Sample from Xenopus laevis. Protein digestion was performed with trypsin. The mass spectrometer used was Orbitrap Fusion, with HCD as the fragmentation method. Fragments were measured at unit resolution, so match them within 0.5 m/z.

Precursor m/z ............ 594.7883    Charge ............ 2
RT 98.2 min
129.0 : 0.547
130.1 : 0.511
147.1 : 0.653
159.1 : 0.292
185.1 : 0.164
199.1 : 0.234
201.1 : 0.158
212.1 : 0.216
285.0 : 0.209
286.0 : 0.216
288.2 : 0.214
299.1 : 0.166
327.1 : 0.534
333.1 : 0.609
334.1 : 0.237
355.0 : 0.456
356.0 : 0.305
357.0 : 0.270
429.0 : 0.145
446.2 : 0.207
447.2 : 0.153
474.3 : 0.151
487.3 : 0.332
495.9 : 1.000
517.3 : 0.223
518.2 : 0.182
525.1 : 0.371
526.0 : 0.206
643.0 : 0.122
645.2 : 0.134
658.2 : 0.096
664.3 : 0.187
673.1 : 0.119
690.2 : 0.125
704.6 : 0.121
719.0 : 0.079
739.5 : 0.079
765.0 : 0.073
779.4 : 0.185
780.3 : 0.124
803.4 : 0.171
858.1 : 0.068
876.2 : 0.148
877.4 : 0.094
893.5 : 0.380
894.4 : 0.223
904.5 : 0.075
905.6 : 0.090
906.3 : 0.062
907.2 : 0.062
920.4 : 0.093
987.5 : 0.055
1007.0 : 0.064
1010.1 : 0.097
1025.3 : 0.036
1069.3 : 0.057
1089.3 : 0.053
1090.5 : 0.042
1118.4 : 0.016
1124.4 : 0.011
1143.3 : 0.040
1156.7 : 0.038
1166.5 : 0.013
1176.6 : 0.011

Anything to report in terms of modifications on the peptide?
Yes, the peptide carries cyclisation to pyroglutamate on the N-terminus.

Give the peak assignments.
147.1 = y(1) +K, 333.1 = y(2) +W, 446.2 = y(3) +L, 517.3 = y(4) +A, 664.3 = y(5) +F, 779.4 = y(6) +D, 893.5 = y(7) +N, 495.9 = y(8) 2+ +P, 199.1 = b(2) +[Gln->pyro-Glu]-QS, 525.1 = b(5) +PND, 129.0 = y(1)-H2O, 1025.3 = b(9)-NH3, 159.1 = imm W, 894.4 = y(7) 13C

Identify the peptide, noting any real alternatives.
* [Gln->pyro-Glu]-QSPNDFALWK - 99%

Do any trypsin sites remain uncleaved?
Missed sites: 0.